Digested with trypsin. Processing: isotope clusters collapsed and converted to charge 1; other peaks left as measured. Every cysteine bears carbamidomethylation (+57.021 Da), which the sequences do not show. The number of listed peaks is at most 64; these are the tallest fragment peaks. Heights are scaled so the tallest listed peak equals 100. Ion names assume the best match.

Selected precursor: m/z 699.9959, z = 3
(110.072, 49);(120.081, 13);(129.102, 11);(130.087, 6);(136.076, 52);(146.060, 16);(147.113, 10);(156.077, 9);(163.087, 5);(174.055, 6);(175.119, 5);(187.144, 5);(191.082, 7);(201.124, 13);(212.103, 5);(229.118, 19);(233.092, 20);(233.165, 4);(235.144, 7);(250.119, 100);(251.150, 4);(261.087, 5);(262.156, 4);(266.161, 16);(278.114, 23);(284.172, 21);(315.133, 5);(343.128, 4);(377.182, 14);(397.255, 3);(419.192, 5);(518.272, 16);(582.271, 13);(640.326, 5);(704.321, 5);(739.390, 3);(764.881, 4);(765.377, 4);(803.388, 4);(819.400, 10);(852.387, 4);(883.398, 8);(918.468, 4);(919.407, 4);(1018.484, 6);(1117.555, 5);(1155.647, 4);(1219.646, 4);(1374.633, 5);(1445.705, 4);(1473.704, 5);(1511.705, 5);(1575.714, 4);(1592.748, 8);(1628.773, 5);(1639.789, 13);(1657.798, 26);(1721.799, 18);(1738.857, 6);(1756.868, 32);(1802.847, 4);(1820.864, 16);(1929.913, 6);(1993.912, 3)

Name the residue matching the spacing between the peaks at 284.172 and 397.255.
For a gap of 113.083, the match is leucine or isoleucine (L/I), with residue mass 113.084.

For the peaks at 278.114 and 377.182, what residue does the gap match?
Between the peaks lies a gap of 99.068, matching valine (V), for which the residue mass is 99.068.

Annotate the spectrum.
147.11: y1, 284.17: y2, 397.26: y3, 704.32: y5, 803.39: y6, 1219.65: y9, 1592.75: y12, 1721.80: y13, 1820.86: y14, 278.11: b2, 377.18: b3, 129.10: y1-18, 130.09: y1-17, 266.16: y2-18, 640.33: y5-64, 739.39: y6-64, 1155.65: y9-64, 1445.71: y11-18, 1657.80: y13-64, 1756.87: y14-64, 1802.85: y14-18, 261.09: b2-17, 250.12: a2, 201.12: internal VE-28, 229.12: internal VE, 251.15: internal LH, 110.07: Imm-H, 120.08: Imm-F, 136.08: Imm-Y

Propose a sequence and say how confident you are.
NYVEEEDRFLVCM[Oxidation]LHK, probability 0.99

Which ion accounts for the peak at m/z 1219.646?
The ion y9 accounts for m/z 1219.646: the last 9 residues (RFLVCMLHK), charge 1+.